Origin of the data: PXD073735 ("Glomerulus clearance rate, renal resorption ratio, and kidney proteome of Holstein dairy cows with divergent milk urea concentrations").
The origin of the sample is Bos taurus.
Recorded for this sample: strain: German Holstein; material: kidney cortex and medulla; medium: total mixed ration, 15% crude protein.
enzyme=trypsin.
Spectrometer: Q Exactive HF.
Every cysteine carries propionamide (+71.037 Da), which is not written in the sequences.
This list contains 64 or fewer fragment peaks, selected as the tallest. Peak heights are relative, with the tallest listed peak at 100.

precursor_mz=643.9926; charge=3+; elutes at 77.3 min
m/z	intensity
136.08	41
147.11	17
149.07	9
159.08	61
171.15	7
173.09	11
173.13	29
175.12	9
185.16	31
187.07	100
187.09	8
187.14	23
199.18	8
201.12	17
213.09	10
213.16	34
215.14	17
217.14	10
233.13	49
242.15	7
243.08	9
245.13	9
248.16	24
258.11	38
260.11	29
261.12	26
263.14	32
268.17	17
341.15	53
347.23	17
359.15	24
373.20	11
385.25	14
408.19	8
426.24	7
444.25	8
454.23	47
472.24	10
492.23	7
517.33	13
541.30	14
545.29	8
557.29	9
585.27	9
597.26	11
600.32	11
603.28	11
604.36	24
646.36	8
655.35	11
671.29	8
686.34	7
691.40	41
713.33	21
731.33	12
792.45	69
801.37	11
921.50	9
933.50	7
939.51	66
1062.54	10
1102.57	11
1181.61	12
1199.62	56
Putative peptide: DAATIMQPYFTSSGLVTK
Reliability: confident, 99%
Competing matches: none in contention
Modified residues: none; Elemental formula: C86H136N20O28S; Precursor mass error: +0.3 ppm; Share of listed intensity explained: 81%; Backbone bonds with an ion: 15 of 17; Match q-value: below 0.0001; Protein: Cytoplasmic dynein 1 heavy chain 1 (DYNC1H1, E1BDX8); Position in protein: 2443-2460; Taxon: Bos taurus; Residues the ladder does not order: D1-A2, G14-L15
Ions assigned: 136.08 [imm. Y], 147.11 [y1], 159.08 [a2], 173.09 [int AT], 173.13 [int VT-CO], 185.16 [int LV-CO], 187.07 [b2], 187.14 [int TI-CO], 201.12 [int VT], 213.16 [int LV], 215.14 [int TI], 217.14 [int IM-CO], 233.13 [int PY-CO], 245.13 [int IM], 248.16 [y2], 258.11 [b3], 260.11 [int MQ], 261.12 [int PY], 341.15 [b4-H2O], 347.23 [y3], 359.15 [b4], 408.19 [int PYF], 454.23 [b5-H2O], 472.24 [b5], 517.33 [y5], 585.27 [b6-H2O], 600.32 [y11++], 603.28 [b6], 604.36 [y6], 655.35 [y12-H2O++], 691.40 [y7], 713.33 [b7-H2O], 731.33 [b7], 792.45 [y8], 921.50 [y9-H2O], 939.51 [y9], 1102.57 [y10], 1181.61 [y11-H2O], 1199.62 [y11]